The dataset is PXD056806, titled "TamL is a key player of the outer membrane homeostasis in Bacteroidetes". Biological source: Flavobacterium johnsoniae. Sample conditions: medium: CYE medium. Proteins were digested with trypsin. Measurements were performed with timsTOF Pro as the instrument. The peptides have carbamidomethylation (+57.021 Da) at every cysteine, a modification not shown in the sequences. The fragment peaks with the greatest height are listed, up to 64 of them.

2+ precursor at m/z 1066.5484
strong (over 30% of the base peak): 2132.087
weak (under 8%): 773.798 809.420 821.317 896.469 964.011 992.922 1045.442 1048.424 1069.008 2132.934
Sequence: SIGQEESKGIEIDVNGSITR
Chance of being right: 60%
Neutral mass: 2131.082 Da
What each peak is:
2132.087,prec
809.420,y15(2+)